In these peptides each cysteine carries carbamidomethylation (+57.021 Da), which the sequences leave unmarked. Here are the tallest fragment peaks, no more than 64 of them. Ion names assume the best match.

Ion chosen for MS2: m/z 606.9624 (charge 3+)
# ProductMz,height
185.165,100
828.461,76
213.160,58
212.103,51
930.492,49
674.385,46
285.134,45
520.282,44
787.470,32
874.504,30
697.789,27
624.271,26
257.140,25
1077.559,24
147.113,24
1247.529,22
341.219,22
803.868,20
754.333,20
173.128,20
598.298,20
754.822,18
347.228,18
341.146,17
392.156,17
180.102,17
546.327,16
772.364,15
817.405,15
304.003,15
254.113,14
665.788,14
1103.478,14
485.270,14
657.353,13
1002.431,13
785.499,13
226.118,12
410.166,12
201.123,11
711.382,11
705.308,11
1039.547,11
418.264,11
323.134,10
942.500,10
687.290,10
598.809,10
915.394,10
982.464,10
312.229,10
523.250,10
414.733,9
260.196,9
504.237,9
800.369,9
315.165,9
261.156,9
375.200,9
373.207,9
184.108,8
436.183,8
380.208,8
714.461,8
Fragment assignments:
147.113 y1
185.165 a2
213.160 b2
312.229 b3
436.183 y3
624.271 y11++
665.788 y12-CH4SO++
687.290 y5
697.789 y12++
754.333 y13++
772.364 b14++
800.369 y6
803.868 y14++
915.394 y7
1002.431 y8
1103.478 y9
1247.529 y11
Suggested sequence: VIVLM[Oxidation]GSTSDLNHCEK (99%)
Mods: oxidation on M5 | Mass error: +0.1 ppm | Protein: Phosphoribosylaminoimidazole carboxylase (PAICS, F1MN04) | Organism: Bos taurus | Observed mass: 1817.865 Da
Probably mixed in: HFLEAIENNK (2+, m/z 607.81): y2 261.156, b2 285.134, y3 375.200, b5 598.298, b6 711.382, y7 817.405, y8 930.492, y9 1077.559

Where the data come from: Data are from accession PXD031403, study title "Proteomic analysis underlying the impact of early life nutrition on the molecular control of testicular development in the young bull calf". The sample was taken from Bos taurus. Recorded for this sample: material: testes parenchyma. Peptides were produced with trypsin as the protease. These are HCD spectra acquired on Q Exactive.